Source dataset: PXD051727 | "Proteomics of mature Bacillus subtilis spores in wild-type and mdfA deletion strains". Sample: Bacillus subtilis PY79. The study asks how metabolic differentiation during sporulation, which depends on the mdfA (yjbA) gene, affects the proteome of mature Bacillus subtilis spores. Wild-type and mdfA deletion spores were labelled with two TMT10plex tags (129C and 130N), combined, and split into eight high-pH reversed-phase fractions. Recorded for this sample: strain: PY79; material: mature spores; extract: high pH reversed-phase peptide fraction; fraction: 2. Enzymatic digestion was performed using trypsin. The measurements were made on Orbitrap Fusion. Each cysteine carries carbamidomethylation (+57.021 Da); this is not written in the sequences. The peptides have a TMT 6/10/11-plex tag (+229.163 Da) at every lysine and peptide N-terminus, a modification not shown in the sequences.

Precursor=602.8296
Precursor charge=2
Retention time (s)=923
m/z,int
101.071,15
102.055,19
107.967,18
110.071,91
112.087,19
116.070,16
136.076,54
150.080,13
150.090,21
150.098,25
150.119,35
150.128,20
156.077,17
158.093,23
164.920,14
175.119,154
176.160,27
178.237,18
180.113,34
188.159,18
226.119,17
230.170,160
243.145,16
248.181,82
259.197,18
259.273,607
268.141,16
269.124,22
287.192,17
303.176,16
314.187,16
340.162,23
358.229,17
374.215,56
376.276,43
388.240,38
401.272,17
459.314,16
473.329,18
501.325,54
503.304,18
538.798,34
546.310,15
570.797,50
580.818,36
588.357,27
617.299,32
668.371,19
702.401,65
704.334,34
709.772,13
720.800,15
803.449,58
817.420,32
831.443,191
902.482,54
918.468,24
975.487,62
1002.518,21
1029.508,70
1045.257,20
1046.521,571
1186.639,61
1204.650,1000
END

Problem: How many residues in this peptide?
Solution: The peptide is 10 residues long.

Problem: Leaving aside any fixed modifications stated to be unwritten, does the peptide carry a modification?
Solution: Negative.

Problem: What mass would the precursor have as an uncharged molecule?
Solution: Applying (m/z − 1.00728) × 2 yields 1203.645 Da.

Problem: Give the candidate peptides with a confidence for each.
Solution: GTLSGGEAQR (99%)

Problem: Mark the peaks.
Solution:
175.12,y1
303.18,y2
374.22,y3
617.30,y6
704.33,y7
817.42,y8
918.47,y9
287.19,b1
388.24,b2
501.33,b3
588.36,b4
702.40,b6
831.44,b7
902.48,b8
158.09,y1-NH3
259.20,a1
473.33,a3
803.45,a7
1204.65,parent
101.07,imm. Q
102.06,imm. E
112.09,imm. R-NH3
230.17,whole tag

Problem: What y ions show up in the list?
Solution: y1, y2, y3, y6, y7, y8 and y9.